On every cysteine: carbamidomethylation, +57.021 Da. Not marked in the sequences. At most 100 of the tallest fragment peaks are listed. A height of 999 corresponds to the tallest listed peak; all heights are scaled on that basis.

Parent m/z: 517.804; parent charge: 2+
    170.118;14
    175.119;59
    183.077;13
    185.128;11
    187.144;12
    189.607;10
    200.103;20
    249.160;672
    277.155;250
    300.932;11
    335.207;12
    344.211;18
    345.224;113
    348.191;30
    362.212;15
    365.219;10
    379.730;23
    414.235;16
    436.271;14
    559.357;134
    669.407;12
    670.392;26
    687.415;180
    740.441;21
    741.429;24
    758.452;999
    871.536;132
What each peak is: 758.452 is y6, 249.160 is a2, 277.155 is b2, 687.415 is y5, 559.357 is y4, 871.536 is y7, 345.224 is y3, 175.119 is y1, 348.191 is b3, 670.392 is y5-NH3, 741.429 is y6-NH3, 379.730 is y6++, 200.103 is AQ internal, 344.211 is y5++, 414.235 is AQK[hydroxyisobutyryl] internal, 436.271 is y7++, 185.128 is LA internal
Shortlist: {"YLAQK[hydroxyisobutyryl]GIR": 0.90}
Molecular formula: C47H79N13O13
Cleavages seen: 6 of 7
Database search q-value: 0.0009

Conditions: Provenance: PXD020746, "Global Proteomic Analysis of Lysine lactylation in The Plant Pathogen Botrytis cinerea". Sample details: organism: Botrytis cinerea; strain: B05.10; material: mycelium; genotype: wild type; medium: YEPD; extract: anti-lactyllysine enriched tryptic peptides. Proteins were subjected to digestion with trypsin. Instrument: Q Exactive HF; fragmentation: HCD.